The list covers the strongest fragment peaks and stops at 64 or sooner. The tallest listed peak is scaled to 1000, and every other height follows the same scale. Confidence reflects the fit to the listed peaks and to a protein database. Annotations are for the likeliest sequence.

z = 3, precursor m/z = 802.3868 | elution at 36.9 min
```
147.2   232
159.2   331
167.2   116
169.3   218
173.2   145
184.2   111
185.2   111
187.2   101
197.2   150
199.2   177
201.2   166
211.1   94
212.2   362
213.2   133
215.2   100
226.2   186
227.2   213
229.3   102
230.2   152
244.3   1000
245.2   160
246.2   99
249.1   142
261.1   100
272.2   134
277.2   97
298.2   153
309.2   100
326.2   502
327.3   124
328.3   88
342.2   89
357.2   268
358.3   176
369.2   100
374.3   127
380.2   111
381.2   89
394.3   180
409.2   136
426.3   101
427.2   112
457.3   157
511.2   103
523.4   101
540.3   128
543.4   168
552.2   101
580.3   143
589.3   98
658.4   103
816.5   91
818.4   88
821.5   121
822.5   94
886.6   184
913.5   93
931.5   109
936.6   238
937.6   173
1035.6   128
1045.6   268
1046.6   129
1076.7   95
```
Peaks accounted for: 244.3 [y2+] | 212.2 [b2-H2O+] | 159.2 [imm W] | 1045.6 [b10+] | 357.2 [y3+] | 936.6 [y7+] | 147.2 [y1+] | 227.2 [y2-NH3+] | 226.2 [y2-H2O+] | 937.6 [y7+ isotope] | 543.4 [y4+] | 230.2 [b2+] | 272.2 [y4++] | 1046.6 [b10+ isotope] | 1035.6 [y8+] | 821.5 [y6+] | 931.5 [b9+] | 658.4 [y5+] | 426.3 [b4+] | 523.4 [b10++] | 309.2 [b3-H2O+] | 913.5 [b9-H2O+] | 816.5 [a8+]
Sequences that fit:
1) KTPVEMGTSNPNNVDYDWLPK: 0.99
Mods: none | Chemical formula: C106H161N27O35S | Error: +0.7 ppm | Cleavages seen: 12 of 20 | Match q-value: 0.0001 | Protein: Translocon-associated protein subunit alpha (LOC551353, A0A7M7RAK6) | Species: Apis mellifera

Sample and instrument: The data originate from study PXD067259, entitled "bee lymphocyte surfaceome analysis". Sampled organism(s): Apis mellifera. Recorded for this sample: material: hemocytes; extract: cell-surface tryptic shaving peptides. Protein digestion was performed with trypsin. Fragmentation: HCD; instrument: Orbitrap Exploris 240. MS2 resolution: low (0.5 m/z tolerance).